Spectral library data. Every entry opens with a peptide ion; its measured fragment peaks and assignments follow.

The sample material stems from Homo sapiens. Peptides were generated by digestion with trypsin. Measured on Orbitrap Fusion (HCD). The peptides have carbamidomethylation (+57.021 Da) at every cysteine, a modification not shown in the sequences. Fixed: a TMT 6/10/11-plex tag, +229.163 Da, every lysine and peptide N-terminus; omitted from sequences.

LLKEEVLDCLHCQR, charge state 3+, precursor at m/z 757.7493
110.071(173) <Imm-H>
149.540(70)
149.546(208)
149.554(104)
149.560(93)
173.453(60)
173.463(76)
175.119(199) <y1>
230.170(476) <cleaved tag>
248.180(103)
315.259(94) <a1>
343.254(214) <b1>
376.275(186)
407.301(113) <b3^2>
446.182(62) <y3-NH3>
456.338(94) <b2>
463.208(163) <y3>
471.823(170) <b4^2>
489.359(111)
515.302(62)
522.347(121)
536.345(515) <b5^2>
571.882(107)
585.879(315) <b6^2>
600.266(194) <y4>
602.445(170)
642.420(215) <b7^2>
657.414(59)
699.935(735) <b8^2>
700.037(73)
705.387(63)
713.351(90) <y5>
715.529(316)
727.414(202)
734.449(103)
737.740(100)
741.509(209)
751.748(212) <p-H2O^3>
752.078(656) <p-NH3^3>
765.951(94)
779.947(247) <b9^2>
790.981(59)
836.493(229) <b10^2>
873.383(705) <y6>
905.023(77) <b11^2>
905.521(109) <b11^2+i>
908.456(144) <y12^2>
964.999(182) <y13^2>
965.499(247) <y13^2+i>
988.409(276) <y7>
1021.543(211)
1048.543(117)
1049.055(193)
1056.612(73)
1057.057(291)
1057.558(999)
1101.494(275) <y8>
1200.562(192) <y9>
1242.735(63)
1243.747(74)
1329.601(120) <y10>
1398.855(67) <b8>
1458.648(102) <y11>
1962.016(63)
Chance of being right: 99%

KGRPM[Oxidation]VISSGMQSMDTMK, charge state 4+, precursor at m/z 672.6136
101.071(131) <Imm-Q>
104.053(330) <Imm-M>
133.043(65)
143.081(56)
173.460(99)
191.085(72) <int. SM-CO>
198.087(69)
217.082(66) <int. DT>
219.080(64) <int. SM>
230.170(259) <cleaved tag>
248.181(66)
376.275(753) <y1>
490.625(53)
496.631(184) <b10^3>
507.316(655) <y2>
540.646(75)
545.986(236)
553.293(128)
561.664(77)
582.997(247) <b12^3>
606.004(128)
606.337(184)
608.365(741) <y3>
612.009(104) <b13^3>
639.895(261)
640.397(390)
652.362(121)
656.617(88) <p-CH4SO^4>
656.867(60) <p-CH4SO^4+i>
705.380(201) <y4-H2O>
712.444(263)
715.931(91) <b9^2>
722.387(71)
723.391(999) <y4>
730.445(65)
743.944(97)
744.443(992) <b10^2>
763.966(175)
777.964(301)
795.966(300)
801.447(57) <b11-NH3^2>
809.464(115)
809.963(993) <b11^2>
815.486(56)
816.478(64)
827.996(80)
836.422(56) <y5-H2O>
841.992(225)
848.487(168)
854.431(283) <y5>
859.996(82)
871.506(62)
872.011(104)
873.992(370) <b12^2>
876.505(100)
885.510(157)
903.512(63)
908.502(236) <b13-H2O^2>
917.508(289) <b13^2>
923.453(77) <y6-H2O>
941.464(350) <y6>
1009.044(58)
1040.541(54) <b15^2>
1188.688(59)
Chance of being right: 99%